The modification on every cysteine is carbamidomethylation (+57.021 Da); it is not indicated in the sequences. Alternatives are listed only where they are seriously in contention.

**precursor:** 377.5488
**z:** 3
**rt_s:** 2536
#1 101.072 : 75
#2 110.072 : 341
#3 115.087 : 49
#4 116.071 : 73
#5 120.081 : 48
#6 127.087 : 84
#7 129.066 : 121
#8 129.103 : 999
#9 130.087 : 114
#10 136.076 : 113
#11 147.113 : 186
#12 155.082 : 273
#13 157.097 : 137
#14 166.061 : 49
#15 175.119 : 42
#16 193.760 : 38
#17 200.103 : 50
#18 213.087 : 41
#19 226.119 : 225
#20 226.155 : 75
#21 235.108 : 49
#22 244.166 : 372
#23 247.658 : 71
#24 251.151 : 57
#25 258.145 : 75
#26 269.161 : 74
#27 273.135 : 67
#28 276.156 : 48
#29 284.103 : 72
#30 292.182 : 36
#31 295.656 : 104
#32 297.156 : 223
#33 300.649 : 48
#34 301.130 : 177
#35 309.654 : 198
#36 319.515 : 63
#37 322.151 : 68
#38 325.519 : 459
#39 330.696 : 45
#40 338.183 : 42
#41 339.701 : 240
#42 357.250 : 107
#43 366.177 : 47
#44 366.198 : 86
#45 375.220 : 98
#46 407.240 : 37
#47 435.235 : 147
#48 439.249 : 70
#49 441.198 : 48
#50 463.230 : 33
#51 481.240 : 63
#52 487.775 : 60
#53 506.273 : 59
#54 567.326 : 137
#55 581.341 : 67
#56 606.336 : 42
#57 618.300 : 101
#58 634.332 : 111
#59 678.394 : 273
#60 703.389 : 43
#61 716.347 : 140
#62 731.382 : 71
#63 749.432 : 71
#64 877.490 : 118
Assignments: 147.11 is y1, 244.17 is y2, 357.25 is y3, 247.66 is y4²⁺, 581.34 is y5, 678.39 is y6, 339.70 is y6²⁺, 749.43 is y7, 375.22 is y7²⁺, 877.49 is y9, 439.25 is y9²⁺, 487.78 is y10²⁺, 325.52 is y10³⁺, 157.10 is b2, 130.09 is y1-NH3, 330.70 is y6-H2O²⁺, 435.24 is b6-H2O, 129.10 is a2, 226.16 is a3, 101.07 is internal GA-CO, 127.09 is internal PG-CO, 129.07 is internal GA, 155.08 is internal PG, 200.10 is internal GAA, 226.12 is internal PGA, 251.15 is internal HL, 297.16 is internal PGAA, 322.15 is internal PSH, 338.18 is internal SHL, 481.24 is internal PGAAPS, 110.07 is imm(H)
Proposed sequence: GVPGAAPSHLPK
Est. probability: 0.99
Formula: C51H83N15O14; Calculated monoisotopic mass: 1129.6244 Da; Share of listed intensity explained: 69%

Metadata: Sampled organism(s): Homo sapiens. Conditions of this sample: material: saliva; clinical group: healthy; fraction: 6. Ions fragmented via HCD.